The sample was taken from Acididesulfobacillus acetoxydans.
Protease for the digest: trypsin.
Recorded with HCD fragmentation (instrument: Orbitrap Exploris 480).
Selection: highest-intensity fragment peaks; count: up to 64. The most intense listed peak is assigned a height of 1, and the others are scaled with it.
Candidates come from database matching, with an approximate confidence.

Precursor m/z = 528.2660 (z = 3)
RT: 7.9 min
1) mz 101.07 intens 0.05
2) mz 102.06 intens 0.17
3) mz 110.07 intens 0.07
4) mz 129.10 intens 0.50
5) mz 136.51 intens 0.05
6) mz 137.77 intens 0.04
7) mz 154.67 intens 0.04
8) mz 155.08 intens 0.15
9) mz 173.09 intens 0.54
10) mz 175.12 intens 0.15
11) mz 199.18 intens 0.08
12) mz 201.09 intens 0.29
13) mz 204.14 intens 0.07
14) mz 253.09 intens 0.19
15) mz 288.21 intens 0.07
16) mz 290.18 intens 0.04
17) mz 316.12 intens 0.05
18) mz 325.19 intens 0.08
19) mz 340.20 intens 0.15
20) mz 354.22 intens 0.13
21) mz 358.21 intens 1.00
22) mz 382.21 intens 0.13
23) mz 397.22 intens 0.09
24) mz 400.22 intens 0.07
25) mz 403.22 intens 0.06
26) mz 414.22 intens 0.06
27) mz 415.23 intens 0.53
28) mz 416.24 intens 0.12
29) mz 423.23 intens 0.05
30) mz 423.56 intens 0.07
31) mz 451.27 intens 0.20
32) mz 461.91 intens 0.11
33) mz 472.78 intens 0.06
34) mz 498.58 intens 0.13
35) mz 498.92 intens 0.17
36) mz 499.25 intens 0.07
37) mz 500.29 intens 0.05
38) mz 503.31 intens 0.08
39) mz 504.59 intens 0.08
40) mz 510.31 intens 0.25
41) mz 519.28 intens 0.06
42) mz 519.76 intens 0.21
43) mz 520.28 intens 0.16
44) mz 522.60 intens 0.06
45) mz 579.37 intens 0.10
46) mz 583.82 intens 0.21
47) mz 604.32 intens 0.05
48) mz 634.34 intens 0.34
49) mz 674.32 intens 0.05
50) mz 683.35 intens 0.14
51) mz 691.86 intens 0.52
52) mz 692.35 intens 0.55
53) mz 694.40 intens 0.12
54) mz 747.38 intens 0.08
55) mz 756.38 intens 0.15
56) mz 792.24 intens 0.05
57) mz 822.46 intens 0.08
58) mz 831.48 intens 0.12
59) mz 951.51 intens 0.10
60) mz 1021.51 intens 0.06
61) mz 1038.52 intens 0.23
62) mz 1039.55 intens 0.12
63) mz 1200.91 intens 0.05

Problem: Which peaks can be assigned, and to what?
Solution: {"175.12": "y1", "288.21": "y2", "451.27": "y3", "579.37": "y4", "290.18": "y4^2", "694.40": "y5", "822.46": "y6", "951.51": "y7", "1038.52": "y8", "519.76": "y8^2", "583.82": "y9^2", "634.34": "y10^2", "423.23": "y10^3", "691.86": "y11^2", "756.38": "y12^2", "504.59": "y12^3", "201.09": "b2", "316.12": "b3", "403.22": "y6-NH3^2", "1021.51": "y8-NH3", "683.35": "y11-NH3^2", "747.38": "y12-H2O^2", "173.09": "a2", "522.60": "parent-NH3^3", "520.28": "DKYL internal", "101.07": "imm. Q", "102.06": "imm. E", "423.56": "y10^3 isotope", "692.35": "y11^2 isotope"}

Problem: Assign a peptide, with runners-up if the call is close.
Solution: AEDTKSEQDKYLR, secure, 99%